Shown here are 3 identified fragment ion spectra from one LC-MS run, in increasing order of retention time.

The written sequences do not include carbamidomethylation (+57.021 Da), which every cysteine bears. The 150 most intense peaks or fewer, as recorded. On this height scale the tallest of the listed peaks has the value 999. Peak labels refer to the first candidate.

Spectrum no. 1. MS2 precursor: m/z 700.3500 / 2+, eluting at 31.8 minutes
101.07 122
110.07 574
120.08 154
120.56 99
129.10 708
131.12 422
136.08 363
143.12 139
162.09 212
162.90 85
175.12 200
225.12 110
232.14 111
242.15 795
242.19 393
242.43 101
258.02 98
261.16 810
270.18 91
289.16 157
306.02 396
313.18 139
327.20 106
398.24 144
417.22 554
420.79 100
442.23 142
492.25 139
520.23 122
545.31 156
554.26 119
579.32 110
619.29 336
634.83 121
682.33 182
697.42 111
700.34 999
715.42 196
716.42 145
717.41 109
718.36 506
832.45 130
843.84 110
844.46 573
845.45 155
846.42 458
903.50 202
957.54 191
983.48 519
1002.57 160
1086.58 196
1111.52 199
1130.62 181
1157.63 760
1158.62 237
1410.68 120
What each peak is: y(1) +R (175.12), y(4) +ANC (520.23), y(5) +V (619.29), y(6) +V (718.36), y(7) +Q (846.42), y(8) +H (983.48), y(8) 2+ (492.25), y(9) +Q (1111.52), b(2) +[+26.0157]-VY (289.16), b(3) +Q (417.22), b(5) +HQ (682.33), a(2) (261.16), internal VVA (270.18), internal QVV (327.20), internal QVVA (398.24), immonium Q (101.07), immonium H (110.07), immonium Y (136.08)
Possible sequences:
  [+26.0157]-VYQHQVVANCR [probable, 85%]
  another sequence or form [outside chance, 15%]

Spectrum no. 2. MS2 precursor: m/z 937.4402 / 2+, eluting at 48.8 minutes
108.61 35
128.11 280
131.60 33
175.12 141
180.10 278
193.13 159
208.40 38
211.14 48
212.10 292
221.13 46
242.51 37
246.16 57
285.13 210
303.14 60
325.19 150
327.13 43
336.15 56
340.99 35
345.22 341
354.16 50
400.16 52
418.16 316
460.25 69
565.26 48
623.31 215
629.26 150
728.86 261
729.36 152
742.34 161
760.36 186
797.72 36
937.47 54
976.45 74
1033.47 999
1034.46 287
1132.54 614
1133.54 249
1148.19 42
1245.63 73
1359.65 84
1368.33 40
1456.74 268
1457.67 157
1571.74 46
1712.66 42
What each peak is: y(1) +R (175.12), y(2) +A (246.16), y(3) +V (345.22), y(4) +D (460.25), y(5) +Y (623.31), y(6) +H (760.36), y(8) +SE (976.45), y(9) +G (1033.47), y(10) +V (1132.54), y(11) +I (1245.63), y(12) +N (1359.65), y(13) +P (1456.74), y(13) 2+ (728.86), y(14) +D (1571.74), b(2) +[+42.0106]-IM[+15.9949] (303.14), b(3) +D (418.16), b(5) +PN (629.26), b(6) +I (742.34), b(2)-H2O (285.13), b(3)-H2O (400.16), b(5)-CH4SO (565.26), a(1) (128.11), internal PN (212.10), internal PNI (325.19), internal DPN (327.13), y(13) 2+ isotope (729.36), y(10) isotope (1133.54)
Possible sequences:
  [+42.0106]-IM[+15.9949]DPNIVGSEHYDVAR [probable, 90%]

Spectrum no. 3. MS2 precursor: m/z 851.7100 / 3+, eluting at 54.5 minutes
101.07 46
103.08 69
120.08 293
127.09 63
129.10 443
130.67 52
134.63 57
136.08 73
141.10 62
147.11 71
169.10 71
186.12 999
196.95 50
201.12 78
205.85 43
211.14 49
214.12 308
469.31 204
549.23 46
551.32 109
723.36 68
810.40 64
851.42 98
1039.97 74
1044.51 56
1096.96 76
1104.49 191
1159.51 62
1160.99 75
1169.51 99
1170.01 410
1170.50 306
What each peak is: y(1) +K (147.11), y(4) +FKE (551.32), y(6) +GD (723.36), y(7) +S (810.40), y(9) +SF (1044.51), y(10) +D (1159.51), y(19) 2+ (1169.51), b(2) +NV (214.12), y(1)-H2O (129.10), y(19)-NH3 2+ (1160.99), a(2) (186.12), immonium F (120.08), y(19) 2+ isotope (1170.01)
Possible sequences:
  NVMEVFREEEEDSFSGDFKEK with an M+2 precursor [probable, 85%]
  another sequence or form [outside chance, 15%]

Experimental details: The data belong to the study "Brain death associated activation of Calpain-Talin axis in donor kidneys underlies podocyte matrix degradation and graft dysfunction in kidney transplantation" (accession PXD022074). The analysed material came from Homo sapiens. The sample: run type: fraction series; material: kidney cortex biopsy, pooled; fraction: gel slice 13. The digest was prepared with trypsin. Instrument of acquisition: Q Exactive HF.